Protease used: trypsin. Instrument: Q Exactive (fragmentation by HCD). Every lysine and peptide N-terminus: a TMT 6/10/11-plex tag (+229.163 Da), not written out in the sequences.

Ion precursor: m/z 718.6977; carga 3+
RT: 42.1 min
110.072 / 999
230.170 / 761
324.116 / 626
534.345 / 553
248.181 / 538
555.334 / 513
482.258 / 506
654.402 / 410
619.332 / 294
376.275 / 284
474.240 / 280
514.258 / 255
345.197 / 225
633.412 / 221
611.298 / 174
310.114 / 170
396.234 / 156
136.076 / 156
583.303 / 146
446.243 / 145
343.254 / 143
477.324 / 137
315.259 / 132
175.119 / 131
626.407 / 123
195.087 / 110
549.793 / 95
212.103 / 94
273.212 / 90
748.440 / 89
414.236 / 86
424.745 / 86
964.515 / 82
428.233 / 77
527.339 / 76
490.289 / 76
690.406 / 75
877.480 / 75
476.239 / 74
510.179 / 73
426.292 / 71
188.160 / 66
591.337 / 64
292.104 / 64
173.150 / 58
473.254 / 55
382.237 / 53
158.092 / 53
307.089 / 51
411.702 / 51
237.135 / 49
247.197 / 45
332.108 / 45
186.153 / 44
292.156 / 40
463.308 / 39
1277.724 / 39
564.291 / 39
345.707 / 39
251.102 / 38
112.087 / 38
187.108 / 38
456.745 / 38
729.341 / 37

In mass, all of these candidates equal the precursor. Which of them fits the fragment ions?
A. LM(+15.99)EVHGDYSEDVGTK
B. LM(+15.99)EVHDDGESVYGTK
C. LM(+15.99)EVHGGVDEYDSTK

Chosen: A (LM(+15.99)EVHGDYSEDVGTK).

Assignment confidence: near certain, 99%
Fragment annotation: 376.275 is y1 | 477.324 is y2 | 534.345 is y3 | 633.412 is y4 | 748.440 is y5 | 877.480 is y6 | 964.515 is y7 | 564.291 is y8^2+ | 343.254 is b1 | 490.289 is b2 | 619.332 is b3 | 428.233 is b5^2+ | 456.745 is b6^2+ | 514.258 is b7^2+ | 426.292 is b2-CH4SO | 555.334 is b3-CH4SO | 654.402 is b4-CH4SO | 315.259 is a1 | 591.337 is a3 | 310.114 is int. HGD | 332.108 is int. SED | 110.072 is imm(H) | 136.076 is imm(Y) | 230.170 is tag ion